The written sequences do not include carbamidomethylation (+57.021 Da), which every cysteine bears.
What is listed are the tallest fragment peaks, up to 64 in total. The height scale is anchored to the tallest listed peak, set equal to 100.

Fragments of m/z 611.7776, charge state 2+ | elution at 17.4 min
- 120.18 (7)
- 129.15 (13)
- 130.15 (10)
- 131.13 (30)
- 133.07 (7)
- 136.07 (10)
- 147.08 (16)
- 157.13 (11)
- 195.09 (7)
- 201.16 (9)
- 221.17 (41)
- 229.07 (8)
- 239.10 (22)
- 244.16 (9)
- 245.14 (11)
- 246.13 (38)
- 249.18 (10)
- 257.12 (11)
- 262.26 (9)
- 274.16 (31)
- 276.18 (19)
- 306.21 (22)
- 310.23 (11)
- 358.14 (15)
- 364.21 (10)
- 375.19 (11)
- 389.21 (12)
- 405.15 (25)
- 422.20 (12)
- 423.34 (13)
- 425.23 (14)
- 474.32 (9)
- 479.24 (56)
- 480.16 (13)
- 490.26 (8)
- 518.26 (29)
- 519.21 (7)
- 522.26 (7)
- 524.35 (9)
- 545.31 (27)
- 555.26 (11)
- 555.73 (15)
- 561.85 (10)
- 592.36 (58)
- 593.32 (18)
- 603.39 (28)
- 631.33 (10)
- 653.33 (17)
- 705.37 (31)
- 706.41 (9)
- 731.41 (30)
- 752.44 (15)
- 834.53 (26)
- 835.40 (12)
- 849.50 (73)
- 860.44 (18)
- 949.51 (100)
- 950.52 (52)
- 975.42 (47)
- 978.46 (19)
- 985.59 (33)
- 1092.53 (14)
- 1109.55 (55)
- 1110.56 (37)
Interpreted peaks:
mz,ion
147.08,y(1)
262.26,y(2)
422.20,y(3)
479.24,y(4)
592.36,y(5)
705.37,y(6)
834.53,y(7)
949.51,y(8)
1109.55,y(9)
555.26,y(9)++
274.16,b(2)
389.21,b(3)
518.26,b(4)
631.33,b(5)
129.15,y(1)-H2O
244.16,y(2)-H2O
245.14,y(2)-NH3
1092.53,y(9)-NH3
246.13,a(2)
490.26,a(4)
480.16,y(4) M+1
519.21,b(4) M+1
593.32,y(5) M+1
706.41,y(6) M+1
835.40,y(7) M+1
950.52,y(8) M+1
1110.56,y(9) M+1
Candidates:
1. ICDEILGCDK (0.99)
Mods: only the fixed ones
Molecular formula: C49H83N13O19S2
Monoisotopic mass: 1221.5370 Da
Precursor mass error: +3.0 ppm
Cleavages seen: 9 of 9
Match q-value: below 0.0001
Source protein: Uncharacterized protein (Nmar_1574, A9A5Z2)
Residues: 6-15
Neutral mass: 1221.541 Da

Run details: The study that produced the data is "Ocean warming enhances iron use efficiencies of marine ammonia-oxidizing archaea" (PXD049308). The sample derives from Nitrosopumilus maritimus SCM1. Recorded for this sample: strain: SCM1; material: whole cells; medium: trace metal clean medium with 1 mM ammonia. Proteins were proteolysed with trypsin. Spectra from Orbitrap Fusion. Fragment tolerance: 0.5 m/z.